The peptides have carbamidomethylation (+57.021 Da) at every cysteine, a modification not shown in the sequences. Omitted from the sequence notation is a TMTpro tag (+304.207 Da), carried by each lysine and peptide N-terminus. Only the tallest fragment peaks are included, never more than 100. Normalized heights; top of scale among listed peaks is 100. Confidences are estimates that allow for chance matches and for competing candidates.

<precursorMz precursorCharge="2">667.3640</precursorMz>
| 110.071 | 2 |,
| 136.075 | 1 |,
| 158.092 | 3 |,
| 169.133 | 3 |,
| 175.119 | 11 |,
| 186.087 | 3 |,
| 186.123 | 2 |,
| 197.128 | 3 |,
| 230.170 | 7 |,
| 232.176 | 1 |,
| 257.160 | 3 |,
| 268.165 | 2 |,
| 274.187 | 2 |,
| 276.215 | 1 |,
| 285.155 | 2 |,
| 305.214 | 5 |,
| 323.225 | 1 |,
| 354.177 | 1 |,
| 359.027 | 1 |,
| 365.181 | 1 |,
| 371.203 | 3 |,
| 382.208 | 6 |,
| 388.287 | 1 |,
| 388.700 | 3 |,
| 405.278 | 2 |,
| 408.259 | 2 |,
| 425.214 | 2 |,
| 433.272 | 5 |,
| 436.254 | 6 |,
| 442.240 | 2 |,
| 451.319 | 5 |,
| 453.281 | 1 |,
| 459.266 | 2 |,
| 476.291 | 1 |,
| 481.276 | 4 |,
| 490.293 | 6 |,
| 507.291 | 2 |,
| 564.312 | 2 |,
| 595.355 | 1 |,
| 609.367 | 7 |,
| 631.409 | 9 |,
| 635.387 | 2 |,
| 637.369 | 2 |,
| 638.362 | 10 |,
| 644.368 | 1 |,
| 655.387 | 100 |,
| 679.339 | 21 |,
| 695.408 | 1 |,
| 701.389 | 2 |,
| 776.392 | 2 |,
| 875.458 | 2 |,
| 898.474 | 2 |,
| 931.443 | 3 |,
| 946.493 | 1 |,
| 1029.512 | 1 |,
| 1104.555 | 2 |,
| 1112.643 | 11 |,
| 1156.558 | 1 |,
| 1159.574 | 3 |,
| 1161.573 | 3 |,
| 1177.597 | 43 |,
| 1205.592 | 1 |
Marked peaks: [(158.092, "y1-17"), (169.133, "int PV-28"), (175.119, "y1"), (186.087, "int AN"), (197.128, "int PV"), (257.160, "y2-17"), (268.165, "int PVA"), (274.187, "y2"), (285.155, "int VAN"), (305.214, "cleaved tag"), (371.203, "y3-17"), (382.208, "int PVAN"), (408.259, "a1"), (436.254, "b1"), (442.240, "y4-17"), (459.266, "y4"), (481.276, "int PVANV"), (507.291, "b2"), (564.312, "b3"), (638.362, "y6-17"), (655.387, "y6"), (679.339, "b4"), (776.392, "b5"), (875.458, "b6"), (898.474, "y9"), (946.493, "b7")]
Match: MAGDPVANVR
Certainty: 99%
Other contenders: none close
Formula: C50[13C]7H97N15[15N]2O17S
Error: -0.8 ppm
Explained intensity: 60%
Bonds covered: 9 of 9
From protein: Serine/threonine-protein phosphatase 2A 65 kDa regulatory subunit A alpha isoform (Ppp2r1a, Q76MZ3)
Taxon: Mus musculus
Measured neutral mass: 1332.713 Da
Order not fixed by the main ion series: none

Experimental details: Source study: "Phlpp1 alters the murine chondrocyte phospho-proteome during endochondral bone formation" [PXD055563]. Sample origin: Mus musculus. Sample conditions: material: chondrocytes; extract: total protein (unenriched); fraction: 11. Digestion protease: trypsin. Acquired on Orbitrap Fusion Lumos.